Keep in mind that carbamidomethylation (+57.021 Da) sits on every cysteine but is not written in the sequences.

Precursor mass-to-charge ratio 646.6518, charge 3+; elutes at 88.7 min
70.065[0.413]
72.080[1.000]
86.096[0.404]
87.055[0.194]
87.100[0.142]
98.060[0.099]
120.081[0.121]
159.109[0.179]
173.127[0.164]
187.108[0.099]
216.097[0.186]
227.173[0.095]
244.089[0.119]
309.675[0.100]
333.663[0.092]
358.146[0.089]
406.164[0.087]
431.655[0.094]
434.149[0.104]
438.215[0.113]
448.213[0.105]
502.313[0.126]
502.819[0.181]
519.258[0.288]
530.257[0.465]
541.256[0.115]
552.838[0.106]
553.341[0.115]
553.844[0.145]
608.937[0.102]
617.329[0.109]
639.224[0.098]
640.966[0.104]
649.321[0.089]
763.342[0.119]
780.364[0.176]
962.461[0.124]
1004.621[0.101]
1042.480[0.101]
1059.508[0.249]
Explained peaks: {"y3": 448.213, "y8": 962.461, "y9": 1059.508, "y9^2": 530.257, "b6": 519.258, "b8": 780.364, "y3-NH3^2": 216.097, "y9-NH3": 1042.480, "b8-NH3": 763.342, "a2": 173.127, "precursor-NH3^3": 640.966, "immonium P": 70.065, "immonium V": 72.080, "immonium L/I": 86.096, "immonium N": 87.055, "immonium F": 120.081}
Proposed sequence: LSGGGFFNVPTNEVADWK - 0.90
Mods: none | Error: +0.8 ppm | Intensity explained: 61% | Backbone bonds with an ion: 5 of 17 | Observed mass: 1936.934 Da

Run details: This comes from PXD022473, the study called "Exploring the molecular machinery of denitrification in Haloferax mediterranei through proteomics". The sample originates from Haloferax mediterranei ATCC 33500. Experimental condition: strain: R-4 (ATCC 33500); material: membrane fraction (detergent micelles); genotype: wild type; treatment: anaerobic with 50 mM nitrate (denitrifying); time: 6 days anaerobic incubation; medium: 20% salt water with 0.5% yeast extract; extract: Triton X-100 solubilised membrane proteins; method: reversed-phase peptide LC, positive ESI QTOF, Auto MS/MS. Proteins were cut into peptides with trypsin. MS/MS fragmentation: CID.